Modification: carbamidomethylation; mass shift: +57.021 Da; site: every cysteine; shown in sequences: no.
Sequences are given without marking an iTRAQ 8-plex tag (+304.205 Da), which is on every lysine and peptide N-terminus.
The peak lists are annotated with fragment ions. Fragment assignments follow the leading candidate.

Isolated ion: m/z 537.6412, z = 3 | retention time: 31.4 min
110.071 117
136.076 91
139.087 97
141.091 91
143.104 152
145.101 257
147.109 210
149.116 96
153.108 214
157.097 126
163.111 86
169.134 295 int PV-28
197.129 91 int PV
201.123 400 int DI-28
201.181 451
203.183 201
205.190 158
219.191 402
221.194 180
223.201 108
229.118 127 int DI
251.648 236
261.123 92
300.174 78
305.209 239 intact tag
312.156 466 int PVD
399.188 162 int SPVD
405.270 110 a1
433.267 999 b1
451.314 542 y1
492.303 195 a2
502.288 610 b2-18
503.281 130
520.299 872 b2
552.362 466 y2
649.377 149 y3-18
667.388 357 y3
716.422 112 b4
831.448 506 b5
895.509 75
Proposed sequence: QSPVDIDTK
ID confidence: firm
Modifications: only the fixed ones | Monoisotopic mass: 1609.9137 Da | Mass error: -7.4 ppm | Matched intensity: 65% | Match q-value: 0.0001 | Observed mass: 1609.902 Da | Residues the ladder does not order: P3-V4

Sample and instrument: The analysed material came from Capra hircus. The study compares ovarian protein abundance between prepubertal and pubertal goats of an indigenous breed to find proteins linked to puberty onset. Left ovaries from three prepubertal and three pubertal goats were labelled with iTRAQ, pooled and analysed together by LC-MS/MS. Recorded for this sample: strain: Anhui white goat; material: ovary; itraq mix: prepubertal and pubertal ovaries. Digestion protease: trypsin. The spectra were recorded on Q Exactive HF.